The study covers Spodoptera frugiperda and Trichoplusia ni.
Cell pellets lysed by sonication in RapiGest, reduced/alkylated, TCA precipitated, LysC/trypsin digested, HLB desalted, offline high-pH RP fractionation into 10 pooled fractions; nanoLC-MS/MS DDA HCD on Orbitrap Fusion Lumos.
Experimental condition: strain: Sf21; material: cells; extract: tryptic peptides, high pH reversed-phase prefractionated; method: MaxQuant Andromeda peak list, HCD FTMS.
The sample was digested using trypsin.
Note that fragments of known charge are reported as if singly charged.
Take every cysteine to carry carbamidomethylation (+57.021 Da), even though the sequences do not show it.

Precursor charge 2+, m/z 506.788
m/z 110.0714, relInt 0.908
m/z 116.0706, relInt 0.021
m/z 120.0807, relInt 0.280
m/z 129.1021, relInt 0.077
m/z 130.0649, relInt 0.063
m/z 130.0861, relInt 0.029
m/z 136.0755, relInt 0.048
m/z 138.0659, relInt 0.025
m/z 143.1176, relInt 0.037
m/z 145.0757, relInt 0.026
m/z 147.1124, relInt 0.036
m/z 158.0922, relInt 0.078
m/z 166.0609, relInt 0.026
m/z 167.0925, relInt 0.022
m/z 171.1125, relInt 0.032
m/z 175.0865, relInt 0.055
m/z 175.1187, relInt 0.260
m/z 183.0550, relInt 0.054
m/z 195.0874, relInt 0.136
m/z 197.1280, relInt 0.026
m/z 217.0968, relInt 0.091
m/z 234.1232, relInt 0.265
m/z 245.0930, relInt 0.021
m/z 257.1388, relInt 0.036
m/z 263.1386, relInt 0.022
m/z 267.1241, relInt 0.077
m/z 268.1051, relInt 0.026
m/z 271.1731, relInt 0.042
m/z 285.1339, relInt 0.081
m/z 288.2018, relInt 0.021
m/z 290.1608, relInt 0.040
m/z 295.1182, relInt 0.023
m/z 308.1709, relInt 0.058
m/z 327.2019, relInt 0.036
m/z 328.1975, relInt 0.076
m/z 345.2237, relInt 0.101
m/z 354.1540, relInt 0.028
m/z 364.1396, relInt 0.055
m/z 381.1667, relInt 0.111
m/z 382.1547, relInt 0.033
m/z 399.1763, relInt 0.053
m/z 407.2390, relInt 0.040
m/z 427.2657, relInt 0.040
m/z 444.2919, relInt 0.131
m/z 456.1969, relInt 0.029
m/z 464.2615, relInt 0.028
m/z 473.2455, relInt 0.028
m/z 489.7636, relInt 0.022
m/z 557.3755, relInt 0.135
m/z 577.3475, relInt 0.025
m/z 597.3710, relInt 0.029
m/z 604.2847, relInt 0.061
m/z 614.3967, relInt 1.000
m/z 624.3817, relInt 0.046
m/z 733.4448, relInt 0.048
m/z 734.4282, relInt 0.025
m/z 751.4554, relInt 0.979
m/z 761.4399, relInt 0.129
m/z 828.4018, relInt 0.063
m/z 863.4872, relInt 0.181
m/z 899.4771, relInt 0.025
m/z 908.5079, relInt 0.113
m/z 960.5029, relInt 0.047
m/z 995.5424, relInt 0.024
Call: NFHGLVGIR, probability 0.99
Modifications: none
Formula: C46H73N15O11
Monoisotopic mass: 1011.5614 Da
Matched intensity: 75%
Backbone bonds with an ion: 7 of 8
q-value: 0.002
Observed mass: 1011.561 Da
Cleavage: one end was not made by the enzyme
Ion assignments:
175.1187: y1
288.2018: y2
345.2237: y3
444.2919: y4
557.3755: y5
614.3967: y6
751.4554: y7
399.1763: b3
456.1969: b4
158.0922: y1-NH3
271.1731: y2-NH3
328.1975: y3-NH3
427.2657: y4-NH3
597.3710: y6-NH3
734.4282: y7-NH3
245.0930: b2-NH3
381.1667: b3-H2O
234.1232: a2
143.1176: internal GL-CO
167.0925: internal HG-CO
171.1125: internal GL
195.0874: internal HG
257.1388: internal FH-CO
285.1339: internal FH
308.1709: internal HGL
327.2019: internal GLVG
407.2390: internal HGLV
110.0714: immonium H
120.0807: immonium F